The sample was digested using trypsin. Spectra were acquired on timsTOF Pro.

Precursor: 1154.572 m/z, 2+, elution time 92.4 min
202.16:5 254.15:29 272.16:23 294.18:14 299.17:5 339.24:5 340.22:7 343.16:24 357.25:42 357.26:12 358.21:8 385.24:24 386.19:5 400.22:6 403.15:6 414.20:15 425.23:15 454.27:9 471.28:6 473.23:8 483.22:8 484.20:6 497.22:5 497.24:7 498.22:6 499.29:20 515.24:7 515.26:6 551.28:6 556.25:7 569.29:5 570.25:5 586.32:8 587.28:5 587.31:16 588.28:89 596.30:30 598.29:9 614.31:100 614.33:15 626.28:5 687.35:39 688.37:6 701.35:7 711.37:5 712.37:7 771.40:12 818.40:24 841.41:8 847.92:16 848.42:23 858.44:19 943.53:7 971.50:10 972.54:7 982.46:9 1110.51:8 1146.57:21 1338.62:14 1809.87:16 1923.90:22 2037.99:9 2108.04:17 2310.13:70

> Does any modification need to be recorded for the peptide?
Negative.

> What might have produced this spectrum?
VTAINDPFIDLQYMVYMFK, 99%

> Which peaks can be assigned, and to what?
254.15 b3-H2O | 272.16 b3 | 294.18 y2 | 299.17 AIN internal | 343.16 IND internal | 357.25 a4 | 358.21 PFI internal | 385.24 b4 | 400.22 TAIN internal | 414.20 AIND internal | 425.23 y3 | 499.29 b5 | 586.32 a6 | 588.28 y4 | 596.30 b6-H2O | 614.31 b6 | 687.35 y5 | 711.37 b7 | 818.40 y6 | 841.41 b8-NH3 | 847.92 y13++ | 848.42 y13++ isotope | 858.44 b8 | 943.53 a9 | 971.50 b9 | 1809.87 y14 | 1923.90 y15 | 2108.04 y17

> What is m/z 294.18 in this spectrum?
The identity of the m/z 294.18 peak is y2: the last 2 residues (FK), charge 1+.

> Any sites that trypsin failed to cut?
It has none.

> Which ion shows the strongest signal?
The ion at m/z 614.31 is b6, corresponding to the first 6 residues (VTAIND), charge 1+.

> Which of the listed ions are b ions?
b3, b4, b5, b6, b7, b8 and b9.